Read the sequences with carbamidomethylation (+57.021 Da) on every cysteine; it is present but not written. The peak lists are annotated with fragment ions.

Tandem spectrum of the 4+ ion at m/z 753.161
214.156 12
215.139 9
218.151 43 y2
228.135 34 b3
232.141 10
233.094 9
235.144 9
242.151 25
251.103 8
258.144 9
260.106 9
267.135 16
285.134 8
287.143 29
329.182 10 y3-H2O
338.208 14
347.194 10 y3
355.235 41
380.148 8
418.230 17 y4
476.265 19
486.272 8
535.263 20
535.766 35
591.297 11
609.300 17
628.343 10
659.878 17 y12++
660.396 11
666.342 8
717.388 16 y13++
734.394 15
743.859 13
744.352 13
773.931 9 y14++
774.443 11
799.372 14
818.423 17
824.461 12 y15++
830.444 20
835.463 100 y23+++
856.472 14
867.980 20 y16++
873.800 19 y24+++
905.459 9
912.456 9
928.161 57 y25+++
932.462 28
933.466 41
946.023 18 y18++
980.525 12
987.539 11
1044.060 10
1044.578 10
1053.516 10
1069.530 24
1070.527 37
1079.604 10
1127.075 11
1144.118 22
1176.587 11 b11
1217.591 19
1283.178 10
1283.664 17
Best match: AGVYDPNRVFGVSTLDVVRANTFIAEAK - probable
Chemical formula: C135H213N37O41
Calculated mass: 3008.5720 Da
Cleavages seen: 13 of 27
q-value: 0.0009
Observed mass: 3008.615 Da
Residues whose order the peaks leave open: A1-V3, P6-F10, V17-I24, A27-K28

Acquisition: Protein digestion was performed with trypsin. Instrument: Q Exactive HF.